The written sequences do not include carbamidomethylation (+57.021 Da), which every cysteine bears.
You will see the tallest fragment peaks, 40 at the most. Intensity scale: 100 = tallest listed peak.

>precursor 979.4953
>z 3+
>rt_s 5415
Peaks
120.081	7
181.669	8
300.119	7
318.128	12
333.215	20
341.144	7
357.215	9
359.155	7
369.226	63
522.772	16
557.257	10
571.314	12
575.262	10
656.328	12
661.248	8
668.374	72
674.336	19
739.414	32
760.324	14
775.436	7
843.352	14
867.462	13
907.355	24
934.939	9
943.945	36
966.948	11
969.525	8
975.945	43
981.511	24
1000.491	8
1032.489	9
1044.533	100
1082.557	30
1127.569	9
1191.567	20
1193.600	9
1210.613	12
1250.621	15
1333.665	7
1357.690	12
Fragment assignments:
369.226	y3 +PPR
668.374	y6 +PTT
739.414	y7 +A
867.462	y8 +Q
981.511	y9 +N
1082.557	y10 +T
1210.613	y11 +Q
1357.690	y12 +F
359.155	b3 +ETQ
571.314	b5 +VI
1250.621	b12
1193.600	y11-NH3
341.144	b3-H2O
1333.665	b13-H2O
120.081	imm. F
Matches:
* ETQVIVTAHEAATEVFQTNQAPTTPPR (fairly confident, 90%)
Modifications: none
Molecular formula: C127H202N36O44
Precursor mass error: -1.2 ppm
Precursor neutral mass: 2935.464 Da
Order taken from the database: E1-Q3, V4-I5, V6-A12, T13-V15, P22-T24, P25-R27
Further peaks fit a co-eluting peptide: TTDVTGVVTLPEGTEM[+15.9949]VM[+15.9949]PGDNTNISVK, charge 3, m/z 979.81; its peaks: b3 318.128, y3 333.215, b7 674.336, y7 775.436, y10 1044.533, y11 1191.567

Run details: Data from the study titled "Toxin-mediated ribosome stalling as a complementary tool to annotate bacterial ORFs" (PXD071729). The sample was prepared from Mycobacterium tuberculosis H37Rv. The digesting enzyme was trypsin. Note that the instrument was Orbitrap Eclipse.